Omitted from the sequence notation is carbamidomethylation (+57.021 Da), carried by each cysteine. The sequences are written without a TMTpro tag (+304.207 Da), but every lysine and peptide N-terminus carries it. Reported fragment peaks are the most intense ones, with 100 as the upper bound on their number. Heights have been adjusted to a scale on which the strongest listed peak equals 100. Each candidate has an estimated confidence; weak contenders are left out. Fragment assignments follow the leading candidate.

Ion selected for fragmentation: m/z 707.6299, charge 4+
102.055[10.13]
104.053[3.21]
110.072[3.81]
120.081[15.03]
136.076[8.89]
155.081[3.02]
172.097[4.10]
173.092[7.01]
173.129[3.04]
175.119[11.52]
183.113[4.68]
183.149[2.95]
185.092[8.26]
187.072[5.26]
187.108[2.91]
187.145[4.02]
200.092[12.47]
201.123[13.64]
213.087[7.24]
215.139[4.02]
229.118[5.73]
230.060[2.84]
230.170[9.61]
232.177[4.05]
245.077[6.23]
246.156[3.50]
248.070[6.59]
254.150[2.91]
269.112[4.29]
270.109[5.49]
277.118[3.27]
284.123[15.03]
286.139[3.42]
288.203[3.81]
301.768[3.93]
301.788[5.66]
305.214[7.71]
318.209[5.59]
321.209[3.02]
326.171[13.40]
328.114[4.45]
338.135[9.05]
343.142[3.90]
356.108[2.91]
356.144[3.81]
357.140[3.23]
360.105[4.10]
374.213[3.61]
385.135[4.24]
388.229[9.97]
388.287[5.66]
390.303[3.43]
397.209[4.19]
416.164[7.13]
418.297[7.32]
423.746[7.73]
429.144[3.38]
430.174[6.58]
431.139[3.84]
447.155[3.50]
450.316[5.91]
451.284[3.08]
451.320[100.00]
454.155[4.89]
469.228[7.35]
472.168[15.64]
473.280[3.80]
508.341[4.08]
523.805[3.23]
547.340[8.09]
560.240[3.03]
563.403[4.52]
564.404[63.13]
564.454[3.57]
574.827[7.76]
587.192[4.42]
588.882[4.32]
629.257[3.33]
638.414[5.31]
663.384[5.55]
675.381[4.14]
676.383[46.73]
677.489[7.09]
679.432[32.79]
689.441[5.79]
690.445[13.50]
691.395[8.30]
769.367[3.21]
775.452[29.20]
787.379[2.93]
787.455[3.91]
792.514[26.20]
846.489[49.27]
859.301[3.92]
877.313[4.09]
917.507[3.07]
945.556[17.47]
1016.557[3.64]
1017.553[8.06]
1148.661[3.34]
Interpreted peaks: 451.320 y1 +K | 564.404 y2 +L | 679.432 y3 +D | 792.514 y4 +L | 418.297 b1 +L | 547.340 b2 +E | 676.383 b3 +E | 775.452 b4 +V | 846.489 b5 +A | 945.556 b6 +V | 390.303 a1 | 173.129 int VT-CO | 183.113 int VT-H2O | 187.072 int GE | 187.145 int TI-CO | 201.123 int VT | 215.139 int TI | 229.118 int EV | 245.077 int ED | 360.105 int DED | 431.139 int GEED | 102.055 Imm-E | 305.214 tag ion
Sequence: LEEVAVTTGEEDEDTILDLK
Confidence in the match: very strong, 99%
Mods: only the fixed ones
Backbone bonds with an ion: 10 of 19
Neutral mass: 2826.490 Da
Residues the ladder does not order: T7-I16

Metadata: The sample was taken from Arabidopsis thaliana. The sample: material: seedlings; medium: MS solid medium. Digested with trypsin. Note that the data were acquired on Q Exactive HF with HCD fragmentation.